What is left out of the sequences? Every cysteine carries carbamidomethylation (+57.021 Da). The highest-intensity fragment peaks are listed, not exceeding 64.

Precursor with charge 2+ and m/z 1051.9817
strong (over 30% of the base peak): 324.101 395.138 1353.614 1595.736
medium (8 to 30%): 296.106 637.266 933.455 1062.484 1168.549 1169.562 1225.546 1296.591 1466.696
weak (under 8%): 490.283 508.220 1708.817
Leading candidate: CYAIEIGAYEGDEAATLEK
Chance of being right: 0.99
Could also be: none in contention
PTMs: only the fixed ones; Precursor mass error: -1.2 ppm; Matched intensity: 92%; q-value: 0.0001; Protein: Acetyltransferase, GNAT family (PP_2583, Q88JR6); Position in protein: 40-58; Species: Pseudomonas putida; Stretches of unproven order: C1-Y2, G11-A15, T16-K19
Matched peaks: 490.283 = y4, 933.455 = y9, 1062.484 = y10, 1225.546 = y11, 1296.591 = y12, 1353.614 = y13, 1466.696 = y14, 1595.736 = y15, 1708.817 = y16, 324.101 = b2, 395.138 = b3, 508.220 = b4, 637.266 = b5, 296.106 = a2

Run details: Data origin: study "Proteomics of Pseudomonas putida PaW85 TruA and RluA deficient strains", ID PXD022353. Biological source: Pseudomonas putida KT2440. Experimental condition: strain: PaW85 (KT2440 isogenic); material: whole cells; genotype: truA deletion; medium: M9 glucose + casamino acids; time: mid-log phase. The proteins were cleaved with trypsin. Spectra from LTQ Orbitrap XL.